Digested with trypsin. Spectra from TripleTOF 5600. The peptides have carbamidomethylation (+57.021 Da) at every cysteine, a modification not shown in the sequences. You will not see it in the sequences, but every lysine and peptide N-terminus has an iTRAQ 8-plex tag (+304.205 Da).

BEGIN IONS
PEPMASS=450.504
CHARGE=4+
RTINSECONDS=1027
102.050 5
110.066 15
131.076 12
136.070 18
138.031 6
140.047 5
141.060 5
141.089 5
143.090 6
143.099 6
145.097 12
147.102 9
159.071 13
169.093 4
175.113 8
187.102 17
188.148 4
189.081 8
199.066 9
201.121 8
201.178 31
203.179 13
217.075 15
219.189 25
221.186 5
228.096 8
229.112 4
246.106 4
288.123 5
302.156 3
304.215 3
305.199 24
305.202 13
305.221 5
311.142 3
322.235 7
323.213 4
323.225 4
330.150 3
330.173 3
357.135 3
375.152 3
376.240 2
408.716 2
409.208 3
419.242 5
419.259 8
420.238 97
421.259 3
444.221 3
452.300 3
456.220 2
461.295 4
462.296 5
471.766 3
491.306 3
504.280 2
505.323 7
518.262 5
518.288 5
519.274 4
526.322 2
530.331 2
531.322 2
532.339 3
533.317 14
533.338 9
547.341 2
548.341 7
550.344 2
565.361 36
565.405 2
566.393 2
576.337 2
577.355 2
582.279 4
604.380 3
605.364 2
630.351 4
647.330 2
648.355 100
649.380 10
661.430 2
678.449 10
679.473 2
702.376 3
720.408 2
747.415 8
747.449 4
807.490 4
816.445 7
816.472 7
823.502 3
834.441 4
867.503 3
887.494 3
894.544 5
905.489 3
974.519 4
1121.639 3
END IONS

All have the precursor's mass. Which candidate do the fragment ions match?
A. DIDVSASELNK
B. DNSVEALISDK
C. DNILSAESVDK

Option A, DIDVSASELNK. Matched ions (b and y): 10 for A, 1 for B and 1 for C.

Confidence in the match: 0.99
Fragment ions: 375.15 -> SASE internal, 420.24 -> b1, 505.32 -> a2, 518.29 -> y7-NH3^2+, 533.32 -> b2, 548.34 -> y2-NH3, 565.36 -> y2, 576.34 -> y8^2+, 630.35 -> b3-H2O, 648.36 -> b3, 661.43 -> y3-NH3, 678.45 -> y3, 747.42 -> b4, 807.49 -> y4, 816.45 -> b5-H2O, 834.44 -> b5, 887.49 -> b6-H2O, 905.49 -> b6, 974.52 -> b7-H2O